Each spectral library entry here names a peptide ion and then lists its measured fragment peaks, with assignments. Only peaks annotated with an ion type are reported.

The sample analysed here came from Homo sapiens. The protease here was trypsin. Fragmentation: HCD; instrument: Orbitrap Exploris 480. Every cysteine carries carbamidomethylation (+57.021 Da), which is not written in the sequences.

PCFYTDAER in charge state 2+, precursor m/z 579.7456
120.080|20 imm(F)
133.042|4 imm(C(cam))
136.076|3 imm(Y)
175.119|12 y_1
230.095|34 a_2
258.090|50 b_2
280.110|9 CF-CO internal
308.103|5 CF internal
375.197|18 y_3
405.156|14 b_3
490.226|7 y_4
522.215|2 y_8-H2O^2
531.214|6 y_8^2
540.227|3 a_4
568.218|3 b_4
570.739|2 parent-H2O^2
573.260|2 y_5-H2O
591.271|23 y_5
737.314|3 y_6-NH3
754.333|53 y_6
784.300|3 b_6
901.401|100 y_7
1044.412|4 y_8-NH3
1061.433|64 y_8
Certainty: 99%

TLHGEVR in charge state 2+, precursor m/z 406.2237
110.071|31 imm(H)
112.087|1 imm(R-NH3)
158.092|1 y_1-NH3
175.118|7 y_1
187.144|41 a_2
195.087|2 HG internal
215.139|5 b_2
251.150|3 LH internal
257.160|2 y_2-NH3
274.187|16 y_2
299.158|100 y_5^2
306.118|2 HGE-H2O internal
324.128|3 HGE internal
334.186|3 b_3-H2O
352.197|9 b_3
355.700|7 y_6^2
397.217|3 parent-H2O^2
403.230|2 y_3
460.250|47 y_4
538.263|2 b_5
580.278|2 y_5-NH3
597.309|56 y_5
710.392|1 y_6
Certainty: 99%

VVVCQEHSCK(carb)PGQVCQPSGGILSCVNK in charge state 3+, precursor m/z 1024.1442
171.148|10 a_2
199.143|13 b_2
260.105|6 VC internal
261.155|10 y_2
283.138|23 PGQ internal
289.095|9 CQ internal
382.208|8 PGQV internal
388.165|5 VCQ internal
520.252|7 y_4
542.236|5 PGQVC internal
566.291|21 y_11^2
607.284|19 y_5
621.316|5 y_12-H2O^2
670.293|14 PGQVCQ internal
710.334|4 y_13^2
712.825|5 b_12^2
720.366|14 y_6
768.339|6 b_13-NH3^2
776.854|8 b_13^2
777.358|10 b_13^2 13C
817.872|5 b_14-NH3^2
826.383|9 b_14^2
852.401|5 b_7
890.477|6 y_8
892.433|5 y_17-NH3^2
900.935|29 y_17^2
947.493|11 y_9
1034.528|8 y_10
1099.458|7 b_9
1131.577|100 y_11
1242.612|11 y_12-NH3
1253.536|18 b_10-NH3
1259.631|9 y_12
1270.561|51 b_10
1419.666|24 y_13
1518.743|7 y_14
1552.709|5 b_13
1651.755|6 b_14
Certainty: 90%